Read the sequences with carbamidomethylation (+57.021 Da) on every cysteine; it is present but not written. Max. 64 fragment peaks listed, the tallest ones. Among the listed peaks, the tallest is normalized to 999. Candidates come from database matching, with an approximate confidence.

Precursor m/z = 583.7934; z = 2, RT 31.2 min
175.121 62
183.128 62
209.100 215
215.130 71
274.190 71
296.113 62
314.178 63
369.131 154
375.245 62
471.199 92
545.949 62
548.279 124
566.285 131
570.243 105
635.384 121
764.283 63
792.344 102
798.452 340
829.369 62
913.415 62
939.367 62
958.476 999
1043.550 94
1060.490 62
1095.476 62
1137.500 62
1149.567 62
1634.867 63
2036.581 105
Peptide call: AHCYFLTVR
Est. probability: 0.99
PTMs: only the fixed ones
Chemical formula: C53H79N15O13S
Calculated mass: 1165.5702 Da
Precursor mass error: +1.7 ppm
Intensity explained: 60%
Bonds covered: 7 of 8
From protein: Peroxisomal acyl-coenzyme A oxidase 2 (Acox2, Q9QXD1)
Location: 545-553
Precursor neutral mass: 1165.572 Da
Residues the ladder does not order: F5-L6
Ions assigned:
- y1, 175.121
- b2, 209.100
- y2, 274.190
- b3, 369.131
- y8(2+), 548.279
- y5, 635.384
- b6, 792.344
- y6, 798.452
- y7, 958.476

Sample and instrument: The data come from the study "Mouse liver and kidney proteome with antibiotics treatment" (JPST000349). Sample origin: Mus musculus. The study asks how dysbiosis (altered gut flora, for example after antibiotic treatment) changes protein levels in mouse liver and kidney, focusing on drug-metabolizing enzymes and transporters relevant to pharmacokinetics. Digestion protease: trypsin. Data were collected on TripleTOF 5600.